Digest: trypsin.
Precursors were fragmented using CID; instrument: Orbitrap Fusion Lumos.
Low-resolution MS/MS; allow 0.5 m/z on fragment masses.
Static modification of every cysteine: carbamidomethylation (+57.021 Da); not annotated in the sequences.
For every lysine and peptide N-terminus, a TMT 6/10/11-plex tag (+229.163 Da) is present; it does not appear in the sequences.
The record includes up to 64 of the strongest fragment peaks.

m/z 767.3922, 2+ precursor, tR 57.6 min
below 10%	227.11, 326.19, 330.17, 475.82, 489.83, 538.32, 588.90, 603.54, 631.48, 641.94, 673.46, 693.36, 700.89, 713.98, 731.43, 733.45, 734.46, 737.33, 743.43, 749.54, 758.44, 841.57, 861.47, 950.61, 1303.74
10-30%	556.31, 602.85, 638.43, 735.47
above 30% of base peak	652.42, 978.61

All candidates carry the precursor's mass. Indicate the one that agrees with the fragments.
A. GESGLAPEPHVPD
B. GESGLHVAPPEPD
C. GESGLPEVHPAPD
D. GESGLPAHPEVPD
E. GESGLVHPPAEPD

D; GESGLPAHPEVPD.

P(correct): 0.99
Interpreted peaks:
mz,ion
330.17,y3
489.83,b8++
538.32,y5-H2O
556.31,y5
602.85,b10++
652.42,b11++
673.46,b5
700.89,b12++
758.44,prec-H2O++
841.57,b7
861.47,y8
950.61,a8
978.61,b8
1303.74,b11